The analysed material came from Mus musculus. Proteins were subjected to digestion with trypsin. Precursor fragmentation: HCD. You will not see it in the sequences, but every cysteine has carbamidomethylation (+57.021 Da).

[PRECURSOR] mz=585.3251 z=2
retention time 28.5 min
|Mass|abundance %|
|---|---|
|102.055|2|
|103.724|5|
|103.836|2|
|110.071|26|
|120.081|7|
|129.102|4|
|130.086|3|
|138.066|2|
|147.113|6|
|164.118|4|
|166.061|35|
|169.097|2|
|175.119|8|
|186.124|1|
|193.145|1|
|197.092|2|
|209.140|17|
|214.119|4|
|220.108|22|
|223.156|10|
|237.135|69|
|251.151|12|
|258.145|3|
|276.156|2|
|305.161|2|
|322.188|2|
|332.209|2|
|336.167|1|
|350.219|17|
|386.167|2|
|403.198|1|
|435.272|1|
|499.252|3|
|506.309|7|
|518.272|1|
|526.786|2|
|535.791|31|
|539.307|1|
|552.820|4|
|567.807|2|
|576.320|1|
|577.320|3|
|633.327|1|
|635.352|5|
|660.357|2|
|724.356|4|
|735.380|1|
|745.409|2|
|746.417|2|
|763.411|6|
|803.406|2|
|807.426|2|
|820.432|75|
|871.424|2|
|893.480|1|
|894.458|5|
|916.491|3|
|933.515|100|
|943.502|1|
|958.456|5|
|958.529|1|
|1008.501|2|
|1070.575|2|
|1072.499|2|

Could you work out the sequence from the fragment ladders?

The 2+ precursor at m/z 585.3251 corresponds to a neutral mass of 1168.636 Da.

Starting from water plus a proton (19.018), the y series reads from the C-terminus:
y1 175.119: +156.101 = R
y2 322.188: +147.069 = F
y3 435.272: +113.084 = L/I
y4 506.309: +71.037 = A
y5 635.352: +129.043 = E
y6 763.411: +128.059 = Q
y7 820.432: +57.021 = G
y8 933.515: +113.083 = L/I
y9 1070.575: +137.060 = H
From: last y ion; to: whole peptide (MH+); difference: 99.07 = V

b ions, from the N-terminus, starting at a proton (1.007):
b2 237.135: +236.128 = tentatively H + V, order unknown
b3 350.219: +113.084 = L/I
b? 735.380: +385.161 = a gap, left open
End of the b ladder to MH+ - H2O: 416.25 = a gap, left open

Sequence matched: VHLGQEAIFR (theoretical mass 1168.635 Da). Note that the steps do not separate L from I.

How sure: high, 99%
Labelled peaks: 102.055 imm. E; 110.071 imm. H; 120.081 imm. F; 175.119 y1; 209.140 a2; 223.156 int(HL-28); 237.135 b2; 251.151 int(HL); 305.161 y2-17; 322.188 y2; 332.209 b3-18; 350.219 b3; 386.167 int(GQEA); 435.272 y3; 506.309 y4; 518.272 b5-17; 526.786 y9-18^2; 535.791 y9^2; 576.320 p-18^2; 635.352 y5; 735.380 b7; 763.411 y6; 803.406 y7-17; 820.432 y7; 916.491 y8-17; 933.515 y8; 1070.575 y9